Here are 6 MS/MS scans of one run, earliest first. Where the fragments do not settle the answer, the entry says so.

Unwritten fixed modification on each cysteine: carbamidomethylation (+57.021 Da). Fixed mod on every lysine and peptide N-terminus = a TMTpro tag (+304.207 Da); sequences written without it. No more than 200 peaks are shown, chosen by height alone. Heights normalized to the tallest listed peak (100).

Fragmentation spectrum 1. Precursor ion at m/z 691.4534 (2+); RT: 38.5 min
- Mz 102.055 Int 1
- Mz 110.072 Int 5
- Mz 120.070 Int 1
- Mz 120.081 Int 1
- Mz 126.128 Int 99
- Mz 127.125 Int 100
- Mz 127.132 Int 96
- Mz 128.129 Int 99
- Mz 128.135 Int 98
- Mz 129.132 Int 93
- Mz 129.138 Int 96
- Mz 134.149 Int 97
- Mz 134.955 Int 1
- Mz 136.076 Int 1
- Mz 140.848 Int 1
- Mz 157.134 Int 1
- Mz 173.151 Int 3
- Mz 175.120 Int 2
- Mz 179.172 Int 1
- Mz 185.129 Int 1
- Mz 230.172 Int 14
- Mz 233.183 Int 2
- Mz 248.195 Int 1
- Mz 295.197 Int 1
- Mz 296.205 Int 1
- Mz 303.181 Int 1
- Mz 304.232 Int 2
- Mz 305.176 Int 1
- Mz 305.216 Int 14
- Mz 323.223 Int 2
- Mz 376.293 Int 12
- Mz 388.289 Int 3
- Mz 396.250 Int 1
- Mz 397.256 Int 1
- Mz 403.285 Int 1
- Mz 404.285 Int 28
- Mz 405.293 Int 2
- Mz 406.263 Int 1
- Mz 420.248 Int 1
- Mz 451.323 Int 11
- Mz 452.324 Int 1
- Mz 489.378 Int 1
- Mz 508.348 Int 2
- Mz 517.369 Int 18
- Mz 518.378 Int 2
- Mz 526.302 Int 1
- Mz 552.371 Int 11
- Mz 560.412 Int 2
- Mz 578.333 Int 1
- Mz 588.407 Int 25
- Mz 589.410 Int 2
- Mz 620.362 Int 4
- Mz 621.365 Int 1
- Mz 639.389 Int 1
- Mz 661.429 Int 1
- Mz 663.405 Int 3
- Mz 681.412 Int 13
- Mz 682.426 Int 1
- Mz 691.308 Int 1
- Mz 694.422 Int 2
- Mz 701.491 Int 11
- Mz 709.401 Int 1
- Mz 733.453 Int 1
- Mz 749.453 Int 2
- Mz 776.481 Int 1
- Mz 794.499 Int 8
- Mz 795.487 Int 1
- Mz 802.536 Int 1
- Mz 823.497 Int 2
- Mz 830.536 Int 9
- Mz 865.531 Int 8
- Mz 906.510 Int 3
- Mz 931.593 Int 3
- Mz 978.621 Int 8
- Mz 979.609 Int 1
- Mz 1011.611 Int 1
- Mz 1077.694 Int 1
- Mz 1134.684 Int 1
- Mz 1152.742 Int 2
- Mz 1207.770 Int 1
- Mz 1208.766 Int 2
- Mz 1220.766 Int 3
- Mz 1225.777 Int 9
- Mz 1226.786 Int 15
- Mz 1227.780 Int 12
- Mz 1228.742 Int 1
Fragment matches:
102.055 Imm-E
126.128 tag reporter
127.125 tag reporter
127.132 tag reporter
128.129 tag reporter
128.135 tag reporter
129.132 tag reporter
129.138 tag reporter
134.149 tag reporter
157.134 internal LA-CO
185.129 internal LA
305.216 intact tag
376.293 a1
404.285 b1
405.293 b1 13C
451.323 y1
452.324 y1 13C
489.378 a2
517.369 b2
518.378 b2 13C
552.371 y2
560.412 a3
588.407 b3
589.410 b3 13C
663.405 y3-H2O
681.412 y3
701.491 b4
776.481 y4-H2O
794.499 y4
802.536 a5
830.536 b5
865.531 y5
978.621 y6
Assignment: VLAIETK (0.99)
Observed mass: 1380.892 Da; Order not fixed by the main ion series: none

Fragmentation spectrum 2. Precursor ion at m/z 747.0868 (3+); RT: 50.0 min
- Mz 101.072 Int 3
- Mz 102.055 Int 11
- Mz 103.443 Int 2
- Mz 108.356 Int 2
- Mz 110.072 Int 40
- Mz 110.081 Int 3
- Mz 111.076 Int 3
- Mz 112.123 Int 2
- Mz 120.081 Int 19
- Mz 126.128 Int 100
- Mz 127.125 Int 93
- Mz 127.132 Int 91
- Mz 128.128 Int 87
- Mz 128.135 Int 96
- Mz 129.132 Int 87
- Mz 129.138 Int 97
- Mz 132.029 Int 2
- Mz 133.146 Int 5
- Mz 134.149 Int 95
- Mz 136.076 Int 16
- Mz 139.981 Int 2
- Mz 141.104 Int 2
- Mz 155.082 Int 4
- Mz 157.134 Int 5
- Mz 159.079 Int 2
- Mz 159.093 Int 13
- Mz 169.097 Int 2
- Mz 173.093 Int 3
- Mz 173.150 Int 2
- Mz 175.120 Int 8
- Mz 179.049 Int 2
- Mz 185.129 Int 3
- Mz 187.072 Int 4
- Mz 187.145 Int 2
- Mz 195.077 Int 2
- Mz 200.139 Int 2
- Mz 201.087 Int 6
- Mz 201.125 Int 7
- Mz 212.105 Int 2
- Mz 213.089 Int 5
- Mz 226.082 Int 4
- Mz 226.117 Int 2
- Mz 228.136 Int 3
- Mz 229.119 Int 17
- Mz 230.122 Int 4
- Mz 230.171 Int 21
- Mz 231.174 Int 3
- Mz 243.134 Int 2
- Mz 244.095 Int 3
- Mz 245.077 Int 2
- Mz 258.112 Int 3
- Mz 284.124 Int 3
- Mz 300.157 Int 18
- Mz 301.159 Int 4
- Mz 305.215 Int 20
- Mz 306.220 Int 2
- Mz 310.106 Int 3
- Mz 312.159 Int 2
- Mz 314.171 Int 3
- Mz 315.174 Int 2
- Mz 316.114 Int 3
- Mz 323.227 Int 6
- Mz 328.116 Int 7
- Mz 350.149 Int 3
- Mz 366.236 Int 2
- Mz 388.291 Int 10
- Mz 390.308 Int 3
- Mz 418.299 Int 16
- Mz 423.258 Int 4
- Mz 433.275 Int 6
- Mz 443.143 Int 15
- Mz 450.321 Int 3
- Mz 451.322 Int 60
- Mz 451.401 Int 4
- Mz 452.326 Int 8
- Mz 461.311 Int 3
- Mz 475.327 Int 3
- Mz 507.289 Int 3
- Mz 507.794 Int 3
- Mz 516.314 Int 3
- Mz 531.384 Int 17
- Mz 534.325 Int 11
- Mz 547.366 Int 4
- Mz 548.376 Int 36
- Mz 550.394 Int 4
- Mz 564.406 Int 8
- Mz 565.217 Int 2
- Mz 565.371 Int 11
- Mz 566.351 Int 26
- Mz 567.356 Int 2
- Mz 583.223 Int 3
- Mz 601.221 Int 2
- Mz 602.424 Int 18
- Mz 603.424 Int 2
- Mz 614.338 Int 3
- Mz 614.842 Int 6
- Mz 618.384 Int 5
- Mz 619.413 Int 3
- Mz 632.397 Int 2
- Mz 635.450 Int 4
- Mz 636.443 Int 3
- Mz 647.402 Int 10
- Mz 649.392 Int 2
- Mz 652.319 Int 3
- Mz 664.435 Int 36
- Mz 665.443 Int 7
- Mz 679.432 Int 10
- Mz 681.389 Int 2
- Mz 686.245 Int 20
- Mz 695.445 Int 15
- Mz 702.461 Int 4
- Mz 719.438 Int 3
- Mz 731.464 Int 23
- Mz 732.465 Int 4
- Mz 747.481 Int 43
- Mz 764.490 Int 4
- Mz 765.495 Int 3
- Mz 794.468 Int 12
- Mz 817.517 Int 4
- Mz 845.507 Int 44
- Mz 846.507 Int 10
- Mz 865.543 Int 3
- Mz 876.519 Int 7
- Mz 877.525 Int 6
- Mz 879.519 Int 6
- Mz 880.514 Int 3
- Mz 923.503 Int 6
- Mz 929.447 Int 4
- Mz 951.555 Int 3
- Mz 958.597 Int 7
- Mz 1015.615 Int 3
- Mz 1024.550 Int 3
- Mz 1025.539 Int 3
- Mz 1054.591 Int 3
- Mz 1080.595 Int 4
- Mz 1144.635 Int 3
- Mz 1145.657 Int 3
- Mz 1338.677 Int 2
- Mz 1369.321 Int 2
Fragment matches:
102.055 Imm-E
126.128 tag reporter
127.125 tag reporter
127.132 tag reporter
128.128 tag reporter
128.135 tag reporter
129.132 tag reporter
129.138 tag reporter
133.146 tag reporter
134.149 tag reporter
258.112 internal GEA
300.157 internal LGE
301.159 internal LGE 13C
305.215 intact tag
306.220 intact tag 13C
314.171 internal LAE
390.308 a1
418.299 b1
451.322 y1
452.326 y1 13C
531.384 b2
566.351 y2
567.356 y2 13C
602.424 b3
603.424 b3 13C
679.432 y3
731.464 b4
732.465 b4 13C
794.468 y4
817.517 a5
845.507 b5
846.507 b5 13C
923.503 y5
958.597 b6
1015.615 b7
1024.550 y6
Assignment: ILAENLGEATEDLDK (0.99)
Observed mass: 2238.239 Da; Order not fixed by the main ion series: E8-A9

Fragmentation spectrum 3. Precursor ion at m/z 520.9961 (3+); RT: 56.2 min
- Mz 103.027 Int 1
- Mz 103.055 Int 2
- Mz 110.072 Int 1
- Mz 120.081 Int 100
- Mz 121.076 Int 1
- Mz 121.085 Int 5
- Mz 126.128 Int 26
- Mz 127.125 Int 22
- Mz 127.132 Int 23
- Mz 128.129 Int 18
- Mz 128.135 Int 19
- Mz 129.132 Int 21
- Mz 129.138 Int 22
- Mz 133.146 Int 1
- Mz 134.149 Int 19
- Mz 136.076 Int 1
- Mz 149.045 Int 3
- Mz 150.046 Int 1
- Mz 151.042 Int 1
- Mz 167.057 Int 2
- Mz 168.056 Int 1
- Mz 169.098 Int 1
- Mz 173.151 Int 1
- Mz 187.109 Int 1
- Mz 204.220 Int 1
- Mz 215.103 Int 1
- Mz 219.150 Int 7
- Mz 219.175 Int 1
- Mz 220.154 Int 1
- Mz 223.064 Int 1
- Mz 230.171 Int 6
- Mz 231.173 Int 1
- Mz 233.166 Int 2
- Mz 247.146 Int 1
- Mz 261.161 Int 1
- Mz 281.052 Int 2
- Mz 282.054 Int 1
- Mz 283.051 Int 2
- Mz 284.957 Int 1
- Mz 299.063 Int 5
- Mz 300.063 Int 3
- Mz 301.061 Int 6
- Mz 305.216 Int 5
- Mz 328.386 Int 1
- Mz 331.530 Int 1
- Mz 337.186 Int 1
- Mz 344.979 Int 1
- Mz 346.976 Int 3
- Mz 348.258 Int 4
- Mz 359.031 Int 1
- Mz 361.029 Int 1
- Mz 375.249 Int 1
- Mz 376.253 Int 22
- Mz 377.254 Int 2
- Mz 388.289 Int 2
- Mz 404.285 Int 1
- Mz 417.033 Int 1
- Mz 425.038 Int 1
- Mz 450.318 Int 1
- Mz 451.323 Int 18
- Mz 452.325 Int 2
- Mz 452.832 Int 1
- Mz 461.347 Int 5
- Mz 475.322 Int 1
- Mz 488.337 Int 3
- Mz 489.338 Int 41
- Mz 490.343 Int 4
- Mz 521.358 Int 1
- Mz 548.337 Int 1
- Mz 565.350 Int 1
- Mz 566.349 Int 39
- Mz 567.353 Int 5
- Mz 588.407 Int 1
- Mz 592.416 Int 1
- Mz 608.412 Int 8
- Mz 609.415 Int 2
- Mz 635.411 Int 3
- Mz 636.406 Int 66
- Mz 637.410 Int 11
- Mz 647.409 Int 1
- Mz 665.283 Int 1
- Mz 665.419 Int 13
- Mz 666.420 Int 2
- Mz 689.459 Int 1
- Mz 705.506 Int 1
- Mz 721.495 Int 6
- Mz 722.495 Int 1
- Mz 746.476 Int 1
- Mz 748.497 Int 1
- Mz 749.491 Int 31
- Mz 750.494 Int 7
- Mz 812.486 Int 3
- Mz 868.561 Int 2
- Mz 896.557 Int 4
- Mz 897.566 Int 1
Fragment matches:
120.081 Imm-F
121.085 Imm-F 13C
126.128 tag reporter
127.125 tag reporter
127.132 tag reporter
128.129 tag reporter
128.135 tag reporter
129.132 tag reporter
129.138 tag reporter
133.146 tag reporter
134.149 tag reporter
187.109 internal VD-CO
215.103 internal VD
219.150 internal FV-CO
220.154 internal FV-CO 13C
233.166 internal IF-CO
247.146 internal FV
261.161 internal IF
305.216 intact tag
348.258 a1
376.253 b1
377.254 b1 13C
451.323 y1
452.325 y1 13C
461.347 a2
489.338 b2
490.343 b2 13C
548.337 y2-H2O
566.349 y2
567.353 y2 13C
608.412 a3
609.415 a3 13C
636.406 b3
637.410 b3 13C
647.409 y3-H2O
665.419 y3
666.420 y3 13C
721.495 a4
722.495 a4 13C
749.491 b4
750.494 b4 13C
812.486 y4
868.561 a5
896.557 b5
897.566 b5 13C
Assignment: AIFLFVDK (0.99)
Observed mass: 1559.966 Da; Order not fixed by the main ion series: none

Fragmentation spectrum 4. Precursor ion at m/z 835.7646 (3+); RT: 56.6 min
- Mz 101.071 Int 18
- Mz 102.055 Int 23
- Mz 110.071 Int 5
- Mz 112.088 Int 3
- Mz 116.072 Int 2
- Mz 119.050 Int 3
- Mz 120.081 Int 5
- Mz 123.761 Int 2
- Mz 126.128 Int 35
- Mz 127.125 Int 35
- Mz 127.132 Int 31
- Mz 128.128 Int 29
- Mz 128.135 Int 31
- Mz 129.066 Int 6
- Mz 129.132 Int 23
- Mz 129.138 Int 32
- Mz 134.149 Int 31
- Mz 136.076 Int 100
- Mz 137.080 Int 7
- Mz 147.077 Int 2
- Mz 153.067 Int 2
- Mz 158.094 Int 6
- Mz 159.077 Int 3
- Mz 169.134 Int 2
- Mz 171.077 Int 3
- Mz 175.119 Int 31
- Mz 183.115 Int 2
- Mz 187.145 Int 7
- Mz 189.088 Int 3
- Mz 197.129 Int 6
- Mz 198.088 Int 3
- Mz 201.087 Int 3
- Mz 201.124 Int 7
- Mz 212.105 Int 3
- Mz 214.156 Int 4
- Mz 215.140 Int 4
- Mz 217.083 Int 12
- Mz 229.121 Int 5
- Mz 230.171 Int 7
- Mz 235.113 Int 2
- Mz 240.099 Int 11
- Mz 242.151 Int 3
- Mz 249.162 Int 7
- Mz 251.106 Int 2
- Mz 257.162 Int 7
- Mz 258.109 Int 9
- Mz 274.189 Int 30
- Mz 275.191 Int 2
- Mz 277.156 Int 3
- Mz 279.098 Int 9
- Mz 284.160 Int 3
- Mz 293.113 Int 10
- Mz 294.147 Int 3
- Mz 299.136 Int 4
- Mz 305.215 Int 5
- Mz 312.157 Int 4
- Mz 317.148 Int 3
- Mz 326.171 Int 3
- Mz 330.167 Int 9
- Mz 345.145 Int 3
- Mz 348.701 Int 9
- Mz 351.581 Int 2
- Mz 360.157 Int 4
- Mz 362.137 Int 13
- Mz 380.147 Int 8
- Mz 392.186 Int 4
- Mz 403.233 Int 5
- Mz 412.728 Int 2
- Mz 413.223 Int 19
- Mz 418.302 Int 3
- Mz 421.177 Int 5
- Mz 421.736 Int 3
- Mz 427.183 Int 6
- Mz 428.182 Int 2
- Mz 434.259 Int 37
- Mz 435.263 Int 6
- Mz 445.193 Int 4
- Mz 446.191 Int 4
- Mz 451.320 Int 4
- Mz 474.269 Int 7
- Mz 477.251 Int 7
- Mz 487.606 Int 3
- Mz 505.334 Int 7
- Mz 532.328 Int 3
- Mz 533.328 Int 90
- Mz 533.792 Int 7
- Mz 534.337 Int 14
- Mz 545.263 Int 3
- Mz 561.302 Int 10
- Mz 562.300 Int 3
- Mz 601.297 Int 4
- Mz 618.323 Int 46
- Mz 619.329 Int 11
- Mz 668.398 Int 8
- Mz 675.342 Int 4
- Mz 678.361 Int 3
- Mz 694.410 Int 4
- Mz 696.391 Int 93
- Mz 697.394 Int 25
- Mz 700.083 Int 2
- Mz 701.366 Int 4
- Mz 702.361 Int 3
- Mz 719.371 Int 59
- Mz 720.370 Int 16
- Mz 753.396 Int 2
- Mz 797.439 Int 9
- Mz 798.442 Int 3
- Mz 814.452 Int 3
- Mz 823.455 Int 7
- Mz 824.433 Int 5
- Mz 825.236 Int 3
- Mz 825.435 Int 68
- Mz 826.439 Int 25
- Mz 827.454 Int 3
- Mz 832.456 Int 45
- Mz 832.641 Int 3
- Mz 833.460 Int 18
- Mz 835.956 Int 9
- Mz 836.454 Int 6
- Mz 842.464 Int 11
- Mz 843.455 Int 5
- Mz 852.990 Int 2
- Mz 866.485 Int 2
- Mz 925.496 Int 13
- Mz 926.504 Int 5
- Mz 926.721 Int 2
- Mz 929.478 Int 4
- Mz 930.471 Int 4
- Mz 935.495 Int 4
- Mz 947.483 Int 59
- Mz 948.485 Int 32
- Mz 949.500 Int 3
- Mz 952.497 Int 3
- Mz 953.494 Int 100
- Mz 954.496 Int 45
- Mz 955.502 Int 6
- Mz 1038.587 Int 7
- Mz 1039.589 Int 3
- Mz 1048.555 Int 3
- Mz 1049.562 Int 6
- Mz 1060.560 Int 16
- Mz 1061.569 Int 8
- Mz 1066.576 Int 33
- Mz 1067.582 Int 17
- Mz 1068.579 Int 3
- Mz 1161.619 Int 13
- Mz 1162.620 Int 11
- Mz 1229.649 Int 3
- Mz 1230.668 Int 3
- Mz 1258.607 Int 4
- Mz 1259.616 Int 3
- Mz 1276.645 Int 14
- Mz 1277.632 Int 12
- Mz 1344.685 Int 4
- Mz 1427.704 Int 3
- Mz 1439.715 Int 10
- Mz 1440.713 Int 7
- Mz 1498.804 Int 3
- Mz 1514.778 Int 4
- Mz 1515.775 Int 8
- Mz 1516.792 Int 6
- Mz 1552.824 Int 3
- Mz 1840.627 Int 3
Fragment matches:
101.071 Imm-Q
102.055 Imm-E
112.088 Imm-R-NH3
126.128 tag reporter
127.125 tag reporter
127.132 tag reporter
128.128 tag reporter
128.135 tag reporter
129.132 tag reporter
129.138 tag reporter
134.149 tag reporter
136.076 Imm-Y
137.080 Imm-Y 13C
158.094 y1-NH3
159.077 internal TG
175.119 y1
187.145 internal TL-CO
189.088 internal DT-CO
197.129 internal TL-H2O
201.087 internal AE
201.124 internal LD-CO
214.156 internal QL-CO
215.140 internal TL
217.083 internal DT
229.121 internal LD
240.099 internal EQ-H2O
242.151 internal QL
249.162 internal LY-CO
257.162 y2-NH3
258.109 internal EQ
274.189 y2
275.191 y2 13C
277.156 internal LY
279.098 internal YD
293.113 internal YE
305.215 intact tag
312.157 internal DTL-H2O
317.148 internal TGSA
330.167 internal DTL
345.145 internal GSAE
362.137 internal YDT-H2O
380.147 internal YDT
392.186 internal VYE
403.233 y3
421.177 internal YEQ
434.259 b1
435.263 b1 13C
445.193 internal DTLD
474.269 y4
505.334 a2
533.328 b2
561.302 y5
562.300 y5 13C
601.297 y6-NH3
618.323 y6
619.329 y6 13C
668.398 a3
696.391 b3
697.394 b3 13C
701.366 y7-H2O
719.371 y7
720.370 y7 13C
797.439 a4
798.442 a4 13C
814.452 y8-H2O
825.435 b4
826.439 b4 13C
832.456 y8
833.460 y8 13C
925.496 a5
926.504 a5 13C
929.478 y9-H2O
947.483 y9
948.485 y9 13C
953.494 b5
954.496 b5 13C
955.502 b5 13C2
1038.587 a6
1039.589 a6 13C
1060.560 y10
1061.569 y10 13C
1066.576 b6
1067.582 b6 13C
1068.579 b6 13C2
1161.619 y11
1162.620 y11 13C
1229.649 b7
1276.645 y12
1427.704 b9-H2O
1439.715 y13
1440.713 y13 13C
Assignment: EVYEQLYDTLDITGSAEVR (0.99)
Observed mass: 2504.272 Da; Order not fixed by the main ion series: none

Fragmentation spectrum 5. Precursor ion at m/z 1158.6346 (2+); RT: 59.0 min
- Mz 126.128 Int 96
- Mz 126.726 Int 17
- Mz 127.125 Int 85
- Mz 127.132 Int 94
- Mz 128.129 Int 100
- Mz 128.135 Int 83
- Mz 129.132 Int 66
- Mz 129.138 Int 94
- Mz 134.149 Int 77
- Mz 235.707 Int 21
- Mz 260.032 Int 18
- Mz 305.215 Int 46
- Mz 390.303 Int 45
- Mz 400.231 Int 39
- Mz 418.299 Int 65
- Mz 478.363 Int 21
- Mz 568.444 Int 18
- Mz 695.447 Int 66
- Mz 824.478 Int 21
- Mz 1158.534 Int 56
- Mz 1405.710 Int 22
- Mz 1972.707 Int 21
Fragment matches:
126.128 tag reporter
127.125 tag reporter
127.132 tag reporter
128.129 tag reporter
128.135 tag reporter
129.132 tag reporter
129.138 tag reporter
134.149 tag reporter
305.215 intact tag
390.303 a1
418.299 b1
695.447 y3
824.478 y4
Assignment: IPNPDFFEDLEPFK (0.60)
Observed mass: 2315.255 Da

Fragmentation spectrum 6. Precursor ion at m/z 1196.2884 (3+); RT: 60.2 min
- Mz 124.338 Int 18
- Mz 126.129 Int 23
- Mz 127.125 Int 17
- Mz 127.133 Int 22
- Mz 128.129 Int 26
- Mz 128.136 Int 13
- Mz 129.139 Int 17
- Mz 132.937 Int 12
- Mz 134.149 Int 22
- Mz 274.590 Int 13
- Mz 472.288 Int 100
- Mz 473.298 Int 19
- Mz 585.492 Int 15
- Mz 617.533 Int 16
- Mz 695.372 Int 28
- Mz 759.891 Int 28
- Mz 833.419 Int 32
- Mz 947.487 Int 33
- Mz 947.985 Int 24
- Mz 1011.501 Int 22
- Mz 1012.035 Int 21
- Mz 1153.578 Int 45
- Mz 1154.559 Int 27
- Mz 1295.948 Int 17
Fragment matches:
126.129 tag reporter
127.125 tag reporter
127.133 tag reporter
128.129 tag reporter
128.136 tag reporter
129.139 tag reporter
134.149 tag reporter
472.288 y4
695.372 b10²⁺
759.891 b11²⁺
833.419 b12²⁺
947.487 b14²⁺
947.985 b14²⁺ 13C
1011.501 b15²⁺
1153.578 y10
Assignment: DRNDLVSGIDEFLDQVTVLPPGEWDPSIR (0.90)
Observed mass: 3585.843 Da; Order not fixed by the main ion series: D1-D10, L13-D14, V16-L19, P20-D25, P26-R29

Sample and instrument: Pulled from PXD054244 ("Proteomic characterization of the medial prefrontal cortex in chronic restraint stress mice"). The sample material stems from Mus musculus. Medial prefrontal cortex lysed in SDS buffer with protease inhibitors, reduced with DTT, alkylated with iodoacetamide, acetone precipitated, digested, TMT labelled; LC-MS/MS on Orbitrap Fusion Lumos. The protein sample was treated with trypsin for digestion. Instrument used: Orbitrap Fusion Lumos.